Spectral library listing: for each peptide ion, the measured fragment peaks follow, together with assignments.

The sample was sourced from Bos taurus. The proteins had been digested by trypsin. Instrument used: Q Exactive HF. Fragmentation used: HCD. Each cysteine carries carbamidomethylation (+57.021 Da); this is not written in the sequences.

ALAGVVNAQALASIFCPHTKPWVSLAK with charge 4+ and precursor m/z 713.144
- 147.113,6.98 y1
- 157.134,100.00 a2
- 158.093,5.54 int NA-28
- 171.076,6.45
- 173.129,17.53
- 185.129,76.36 b2
- 186.088,6.17 int NA
- 200.104,11.82 int AQ
- 200.141,7.32 y2-18
- 201.125,11.31 y2-17
- 214.119,11.72 int VN
- 217.082,12.11
- 218.151,8.92 y2
- 228.135,27.67 int AGV
- 235.120,5.92 int PH
- 254.151,9.75 int LAS-18
- 256.166,18.30 b3
- 271.142,7.18 int AQA
- 272.163,7.80 int LAS
- 285.157,10.90 int VNA
- 299.172,10.83
- 304.095,6.32
- 304.137,9.02
- 308.108,6.33 int FC
- 313.186,18.07 b4
- 314.148,10.26 int NAQ
- 325.188,6.30
- 327.204,6.25 int TKP
- 341.220,8.18 int LAGV
- 342.180,5.84
- 372.224,32.09
- 384.264,14.91 a5
- 385.185,7.09 int NAQA
- 412.257,24.65 b5
- 413.215,6.09 int VNAQ
- 418.267,16.70 y4
- 424.222,8.79
- 511.327,12.13 b6
- 512.288,7.80
- 625.370,8.03 b7
- 632.365,8.39 y11^2
- 640.352,10.30
- 695.433,11.87
- 696.411,45.10 b8
- 711.384,14.75
- 785.916,18.49 y13^2
- 800.466,18.85 y7
- 807.439,6.11 b9-17
- 824.467,19.51 b9
- 842.462,10.49 y14^2
- 878.468,13.53 b10-17
- 885.980,25.32 y15^2
- 886.466,21.52
- 895.499,27.92 b10
- 905.478,7.22
- 921.491,38.08 y16^2
- 928.567,9.94 y8
- 969.519,6.01 y17-17^2
- 978.030,16.10 y17^2
- 1013.557,11.32 y18^2
- 1029.620,7.85 y9
- 1263.722,25.71 y11
- 1423.752,7.40 y12
- 1424.734,5.90
Estimated confidence: confident